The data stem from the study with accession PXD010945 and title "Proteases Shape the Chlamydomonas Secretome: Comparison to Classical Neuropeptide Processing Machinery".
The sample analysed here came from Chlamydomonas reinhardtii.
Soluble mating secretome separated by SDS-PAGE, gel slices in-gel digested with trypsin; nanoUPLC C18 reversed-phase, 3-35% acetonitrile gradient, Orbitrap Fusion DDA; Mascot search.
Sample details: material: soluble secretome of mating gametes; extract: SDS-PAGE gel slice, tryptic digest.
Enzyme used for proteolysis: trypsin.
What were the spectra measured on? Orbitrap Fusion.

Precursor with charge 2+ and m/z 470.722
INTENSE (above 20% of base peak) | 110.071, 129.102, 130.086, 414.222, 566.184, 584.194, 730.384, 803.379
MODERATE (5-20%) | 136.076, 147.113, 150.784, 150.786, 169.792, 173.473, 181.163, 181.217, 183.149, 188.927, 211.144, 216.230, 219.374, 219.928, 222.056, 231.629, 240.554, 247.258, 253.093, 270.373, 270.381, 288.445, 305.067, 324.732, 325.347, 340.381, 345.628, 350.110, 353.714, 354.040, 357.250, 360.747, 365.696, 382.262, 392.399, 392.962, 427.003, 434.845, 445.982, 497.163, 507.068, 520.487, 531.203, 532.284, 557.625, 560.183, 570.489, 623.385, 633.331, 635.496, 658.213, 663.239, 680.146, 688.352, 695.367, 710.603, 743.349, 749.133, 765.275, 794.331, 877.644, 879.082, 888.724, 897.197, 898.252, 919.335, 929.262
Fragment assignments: 110.07 is H immonium, 129.10 is y1-H2O, 130.09 is y1-NH3, 147.11 is y1, 253.09 is b2, 350.11 is b3-H2O, 357.25 is y3, 497.16 is b4, 566.18 is b5-H2O, 584.19 is b5, 663.24 is b6-H2O, 688.35 is y6, 794.33 is b7, 803.38 is y7
Matches:
* HDDESPLK | firm
Modifications: none | Molecular formula: C39H61N11O16 | Calculated monoisotopic mass: 939.4298 Da | Intensity explained: 31% | Protein match: Uncharacterized protein (CHLRE_08g382800v5, A0A2K3DI58) | Taxon: Chlamydomonas reinhardtii | Order not fixed by the main ion series: D3-E4, P6-L7